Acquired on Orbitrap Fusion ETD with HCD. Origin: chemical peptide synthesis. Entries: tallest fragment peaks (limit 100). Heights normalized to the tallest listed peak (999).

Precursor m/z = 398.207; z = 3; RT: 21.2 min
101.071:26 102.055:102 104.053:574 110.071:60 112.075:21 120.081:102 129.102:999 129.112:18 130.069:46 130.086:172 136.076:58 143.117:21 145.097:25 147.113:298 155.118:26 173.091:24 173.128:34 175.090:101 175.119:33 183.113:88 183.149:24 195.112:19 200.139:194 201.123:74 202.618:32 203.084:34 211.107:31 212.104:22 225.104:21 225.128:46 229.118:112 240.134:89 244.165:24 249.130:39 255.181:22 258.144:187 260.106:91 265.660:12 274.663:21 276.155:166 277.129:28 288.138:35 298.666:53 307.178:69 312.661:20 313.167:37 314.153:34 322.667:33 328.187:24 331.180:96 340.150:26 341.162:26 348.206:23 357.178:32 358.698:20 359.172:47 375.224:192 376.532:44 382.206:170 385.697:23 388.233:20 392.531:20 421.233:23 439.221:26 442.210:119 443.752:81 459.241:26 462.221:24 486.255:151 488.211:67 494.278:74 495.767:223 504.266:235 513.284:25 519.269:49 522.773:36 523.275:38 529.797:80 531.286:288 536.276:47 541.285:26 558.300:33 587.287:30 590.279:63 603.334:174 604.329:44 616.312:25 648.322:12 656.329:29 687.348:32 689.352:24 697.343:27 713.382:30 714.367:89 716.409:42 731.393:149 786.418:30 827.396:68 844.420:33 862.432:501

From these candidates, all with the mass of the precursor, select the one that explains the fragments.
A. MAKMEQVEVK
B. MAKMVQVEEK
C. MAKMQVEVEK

Option C.

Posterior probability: 0.99
Peak labels: 101.071 immonium Q, 102.055 immonium E, 104.053 immonium M, 129.102 y1-H2O, 130.069 y2-NH3 2+, 130.086 y1-NH3, 147.113 y1, 175.090 a2, 200.139 internal AK, 201.123 internal VE-CO, 203.084 b2, 211.107 internal VE-H2O, 229.118 internal VE, 258.144 y2-H2O, 260.106 internal MQ, 276.155 y2, 313.167 b3-H2O, 314.153 b3-NH3, 328.187 internal VEV, 331.180 b3, 357.178 internal QVE, 359.172 internal MQV, 375.224 y3, 392.531 prec-NH3 3+, 459.241 internal AKMQ, 462.221 b4, 486.255 y4-H2O, 488.211 internal MQVE, 495.767 y8 2+, 504.266 y4, 522.773 y9-NH3 2+, 523.275 y9-NH3 2+ isotope, 531.286 y9 2+, 590.279 b5, 603.334 y5, 604.329 y5 isotope, 689.352 b6, 713.382 y6-H2O, 714.367 y6-NH3, 731.393 y6, 844.420 y7-H2O, 862.432 y7